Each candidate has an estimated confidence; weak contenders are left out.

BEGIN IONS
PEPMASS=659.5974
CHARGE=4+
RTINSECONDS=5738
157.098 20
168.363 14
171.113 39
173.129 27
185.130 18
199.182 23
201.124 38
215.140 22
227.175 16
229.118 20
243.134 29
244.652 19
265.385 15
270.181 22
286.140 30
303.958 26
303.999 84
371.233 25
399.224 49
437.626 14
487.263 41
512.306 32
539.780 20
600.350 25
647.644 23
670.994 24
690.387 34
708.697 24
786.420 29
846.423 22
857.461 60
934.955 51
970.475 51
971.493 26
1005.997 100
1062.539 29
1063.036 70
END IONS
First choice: IGVELIAASTDSHFSHLAWINTPR
Match confidence: probable, 90%
Alternative assignments: nothing close
Formula: C119H183N33O35; Calculated monoisotopic mass: 2634.3554 Da; Mass error: +1.9 ppm; Intensity explained: 71%; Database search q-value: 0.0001; Protein: Peroxiredoxin-1 (prdx2, Q6DGJ6); Position in protein: 68-91; Measured neutral mass: 2634.360 Da; Residues whose order the peaks leave open: I1-G2, S9-L17, N21-R24
Annotation: 157.098 = internal GV, 171.113 = b2, 185.130 = internal IA, 199.182 = internal LI-28, 201.124 = internal VE-28, 215.140 = internal EL-28, 227.175 = internal LI, 229.118 = internal VE, 243.134 = internal EL, 270.181 = b3, 286.140 = internal GVE, 399.224 = b4, 487.263 = y4, 512.306 = b5, 600.350 = y5, 670.994 = y18^3, 708.697 = y19^3, 786.420 = y6, 857.461 = y7, 934.955 = y16^2, 970.475 = y17^2, 1005.997 = y18^2, 1062.539 = y19^2, 1063.036 = y19^2 isotope

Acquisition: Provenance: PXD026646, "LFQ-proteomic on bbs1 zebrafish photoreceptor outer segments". Species: Danio rerio. Recorded for this sample: material: photoreceptor outer segments (retina); genotype: bbs1 knockout; time: adult, 5 months; extract: sucrose gradient enriched outer segments. Proteins were cut into peptides with trypsin. Note that the data were acquired on Q Exactive HF with HCD fragmentation.